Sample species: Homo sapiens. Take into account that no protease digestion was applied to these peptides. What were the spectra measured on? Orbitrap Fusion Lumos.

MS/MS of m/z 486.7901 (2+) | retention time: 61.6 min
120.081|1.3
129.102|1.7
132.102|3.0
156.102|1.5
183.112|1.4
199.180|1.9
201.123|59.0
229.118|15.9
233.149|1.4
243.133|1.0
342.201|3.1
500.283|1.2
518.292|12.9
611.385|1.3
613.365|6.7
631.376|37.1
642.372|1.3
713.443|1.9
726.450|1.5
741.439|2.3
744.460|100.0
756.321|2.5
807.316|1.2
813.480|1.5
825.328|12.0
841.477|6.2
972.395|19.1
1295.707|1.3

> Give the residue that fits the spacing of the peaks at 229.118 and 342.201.
That is a gap of 113.083, so it matches leucine or isoleucine (L/I) (residue mass 113.084).

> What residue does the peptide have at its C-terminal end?
Leucine or isoleucine [L/I].

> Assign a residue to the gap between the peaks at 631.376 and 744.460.
The distance between the peaks is 113.084, which fits the residue mass of leucine or isoleucine (L/I), 113.084.

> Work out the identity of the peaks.
y1 = 132.102, y4 = 518.292, y5 = 631.376, y6 = 744.460, b2 = 229.118, b3 = 342.201, b5 = 611.385, b7 = 841.477, y2-18 = 243.133, y4-18 = 500.283, y5-18 = 613.365, y6-18 = 726.450, a2 = 201.123, a7 = 813.480

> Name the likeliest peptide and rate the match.
DILIRTEL
Estimated probability: 99%

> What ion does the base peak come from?
mz=744.460; ion=y6; description=the last 6 residues (LIRTEL), charge 1+